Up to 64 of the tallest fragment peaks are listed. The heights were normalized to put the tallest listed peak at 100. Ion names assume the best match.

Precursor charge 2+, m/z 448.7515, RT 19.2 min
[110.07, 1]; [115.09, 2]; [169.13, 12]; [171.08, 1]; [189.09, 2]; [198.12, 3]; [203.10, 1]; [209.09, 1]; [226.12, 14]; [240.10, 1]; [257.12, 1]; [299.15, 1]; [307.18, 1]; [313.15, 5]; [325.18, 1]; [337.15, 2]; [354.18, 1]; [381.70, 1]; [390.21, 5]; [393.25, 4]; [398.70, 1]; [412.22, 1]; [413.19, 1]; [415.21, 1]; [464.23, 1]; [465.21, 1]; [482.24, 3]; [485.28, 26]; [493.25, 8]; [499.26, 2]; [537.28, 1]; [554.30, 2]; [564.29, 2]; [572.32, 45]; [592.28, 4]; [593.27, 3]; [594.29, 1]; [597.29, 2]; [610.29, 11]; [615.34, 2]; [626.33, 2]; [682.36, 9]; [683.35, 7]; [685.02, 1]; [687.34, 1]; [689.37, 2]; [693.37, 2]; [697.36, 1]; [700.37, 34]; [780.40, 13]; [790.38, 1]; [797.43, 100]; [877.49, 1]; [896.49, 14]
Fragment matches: 485.28 [y5+]; 572.32 [y6+]; 700.37 [y7+]; 797.43 [y8+]; 325.18 [b3+]; 412.22 [b4+]; 554.30 [y6-H2O+]; 682.36 [y7-H2O+]; 683.35 [y7-NH3+]; 780.40 [y8-NH3+]; 390.21 [y8-H2O++]; 307.18 [b3-H2O+]; 169.13 [a2+]; 896.49 [precursor+]; 198.12 [int(PQ-CO)]; 226.12 [int(PQ)]; 313.15 [int(PQS)]
Peptide matches:
* VPQSPARAA	0.99
PTMs: none | Molecular formula: C38H65N13O12 | Precursor mass error: +1.0 ppm | Share of listed intensity explained: 79% | From protein: SNF-related serine/threonine-protein kinase (SNRK, Q9NRH2) | Precursor neutral mass: 895.488 Da | Residues whose order the peaks leave open: P5-A9

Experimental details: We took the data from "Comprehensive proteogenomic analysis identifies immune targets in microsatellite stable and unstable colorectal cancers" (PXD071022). Sample species: Homo sapiens. Conditions of this sample: material: primary tumor tissue (colon); clinical group: colorectal adenocarcinoma; extract: HLA class I peptides (W6/32 immunoprecipitation). No protease was used to prepare these peptides. Data were collected on Orbitrap Ascend.